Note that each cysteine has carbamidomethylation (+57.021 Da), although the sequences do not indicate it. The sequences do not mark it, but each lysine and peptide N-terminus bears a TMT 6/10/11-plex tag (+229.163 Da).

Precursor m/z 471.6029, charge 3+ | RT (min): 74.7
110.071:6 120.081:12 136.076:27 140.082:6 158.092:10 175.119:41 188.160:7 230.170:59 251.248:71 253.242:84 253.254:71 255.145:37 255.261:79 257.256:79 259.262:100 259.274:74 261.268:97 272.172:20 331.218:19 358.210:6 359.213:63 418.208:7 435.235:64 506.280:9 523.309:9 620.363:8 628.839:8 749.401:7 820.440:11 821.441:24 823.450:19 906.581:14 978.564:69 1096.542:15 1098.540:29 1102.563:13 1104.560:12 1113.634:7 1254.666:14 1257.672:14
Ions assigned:
y1: 175.119
y2: 272.172
y3: 435.235
b1: 359.213
b2: 506.280
b4: 978.564
y1-NH3: 158.092
y2-NH3: 255.145
y3-NH3: 418.208
a1: 331.218
FKD internal: 620.363
imm. F: 120.081
imm. Y: 136.076
tag ion: 230.170
Possible sequences:
1) EFKDYPR (almost certain, 99%)
Modifications: only the fixed ones | Formula: C60[13C]8H103N13[15N]2O17 | Calculated monoisotopic mass: 1411.7865 Da | Precursor error: +0.2 ppm | Share of listed intensity explained: 34% | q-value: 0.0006 | Protein: very-long-chain enoyl-CoA reductase (MGAL_10B072450, A0A8B6GZ97) | Residues: 325-331 | Order not shown by the fragments: K3-D4

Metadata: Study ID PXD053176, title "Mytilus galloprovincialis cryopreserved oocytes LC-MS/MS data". Species: Mytilus galloprovincialis. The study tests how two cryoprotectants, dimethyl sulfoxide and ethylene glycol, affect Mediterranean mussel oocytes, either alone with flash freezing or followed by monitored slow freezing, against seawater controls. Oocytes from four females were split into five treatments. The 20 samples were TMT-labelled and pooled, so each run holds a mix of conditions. Digested with trypsin. The peptides were measured on LTQ Orbitrap Elite.